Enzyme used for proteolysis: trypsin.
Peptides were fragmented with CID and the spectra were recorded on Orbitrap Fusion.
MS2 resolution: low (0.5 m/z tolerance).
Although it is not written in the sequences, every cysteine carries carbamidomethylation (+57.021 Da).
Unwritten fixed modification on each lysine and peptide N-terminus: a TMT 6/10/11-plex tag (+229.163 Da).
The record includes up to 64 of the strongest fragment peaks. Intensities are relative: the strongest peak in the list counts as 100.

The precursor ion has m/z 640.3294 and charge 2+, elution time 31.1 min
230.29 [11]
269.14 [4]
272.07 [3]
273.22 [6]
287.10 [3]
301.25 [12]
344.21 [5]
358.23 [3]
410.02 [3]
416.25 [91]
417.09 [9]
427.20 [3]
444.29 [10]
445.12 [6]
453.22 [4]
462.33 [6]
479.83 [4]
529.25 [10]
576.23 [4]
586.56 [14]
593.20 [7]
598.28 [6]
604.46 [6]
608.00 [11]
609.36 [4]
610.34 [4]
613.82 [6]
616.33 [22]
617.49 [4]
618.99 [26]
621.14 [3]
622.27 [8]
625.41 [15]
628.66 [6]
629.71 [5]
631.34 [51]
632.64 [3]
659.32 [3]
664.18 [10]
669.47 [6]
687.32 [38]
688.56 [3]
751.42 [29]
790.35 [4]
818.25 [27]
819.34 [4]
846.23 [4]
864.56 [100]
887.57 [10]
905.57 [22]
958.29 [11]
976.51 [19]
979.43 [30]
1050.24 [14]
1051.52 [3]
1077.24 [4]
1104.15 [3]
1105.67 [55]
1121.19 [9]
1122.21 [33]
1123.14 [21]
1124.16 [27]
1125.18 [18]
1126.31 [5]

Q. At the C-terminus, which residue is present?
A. It is arginine (R).

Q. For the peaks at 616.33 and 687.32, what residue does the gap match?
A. The match is alanine (A): gap 70.99, residue mass 71.04.

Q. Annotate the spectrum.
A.
462.33	y4+
593.20	y5+ +M
664.18	y6+ +A
751.42	y7+ +S
864.56	y8+ +L
979.43	y9+ +D
301.25	b1+ +A
416.25	b2+ +D
529.25	b3+ +L
616.33	b4+ +S
687.32	b5+ +A
818.25	b6+ +M
905.57	b7+ +S
976.51	b8+ +A
1105.67	b9+ +E
287.10	y2-NH3+
358.23	y3-NH3+
444.29	y4-H2O+
576.23	y5-NH3+
598.28	b4-H2O+
669.47	b5-H2O+
887.57	b7-H2O+
273.22	a1+
631.34	p-H2O++
417.09	b2+ isotope
617.49	b4+ isotope
819.34	b6+ isotope

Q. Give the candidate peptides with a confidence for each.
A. ADLSAMSAER (99%)

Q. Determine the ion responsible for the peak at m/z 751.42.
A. m/z 751.42 = y7+; the last 7 residues (SAMSAER), charge 1+.